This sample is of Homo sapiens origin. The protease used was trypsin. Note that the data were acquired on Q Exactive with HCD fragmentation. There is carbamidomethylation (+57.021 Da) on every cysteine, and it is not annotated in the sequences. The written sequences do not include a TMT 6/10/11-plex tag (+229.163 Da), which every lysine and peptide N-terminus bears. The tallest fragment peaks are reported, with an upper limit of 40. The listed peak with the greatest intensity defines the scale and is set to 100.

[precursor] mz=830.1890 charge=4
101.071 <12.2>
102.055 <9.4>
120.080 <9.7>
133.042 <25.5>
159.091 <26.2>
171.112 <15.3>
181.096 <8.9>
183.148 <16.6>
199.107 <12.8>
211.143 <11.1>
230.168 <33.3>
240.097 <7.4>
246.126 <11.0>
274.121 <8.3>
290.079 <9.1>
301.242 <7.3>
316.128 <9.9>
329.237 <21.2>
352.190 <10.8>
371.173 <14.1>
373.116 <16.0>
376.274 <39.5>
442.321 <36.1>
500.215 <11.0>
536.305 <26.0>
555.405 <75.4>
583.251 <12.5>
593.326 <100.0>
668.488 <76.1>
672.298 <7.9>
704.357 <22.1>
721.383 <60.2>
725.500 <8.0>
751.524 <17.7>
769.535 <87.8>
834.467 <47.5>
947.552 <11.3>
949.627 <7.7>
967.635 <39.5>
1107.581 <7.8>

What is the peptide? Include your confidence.
VILITPTPLCETAWEEQCIIQGCK
Probability correct: 99%

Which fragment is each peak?
376.274 -> y1, 536.305 -> y2, 593.326 -> y3, 721.383 -> y4, 834.467 -> y5, 947.552 -> y6, 1107.581 -> y7, 329.237 -> b1, 442.321 -> b2, 555.405 -> b3, 668.488 -> b4, 769.535 -> b5, 967.635 -> b7, 704.357 -> y4-NH3, 751.524 -> b5-H2O, 949.627 -> b7-H2O, 301.242 -> a1, 171.112 -> internal TP-CO, 181.096 -> internal TP-H2O, 183.148 -> internal PL-CO, 199.107 -> internal TP, 211.143 -> internal PL, 246.126 -> internal LC-CO, 274.121 -> internal LC, 290.079 -> internal CE, 316.128 -> internal WE, 371.173 -> internal PLC, 500.215 -> internal PLCE, 672.298 -> internal PLCETA, 101.071 -> Imm-Q, 102.055 -> Imm-E, 133.042 -> Imm-C(cam), 159.091 -> Imm-W, 230.168 -> whole tag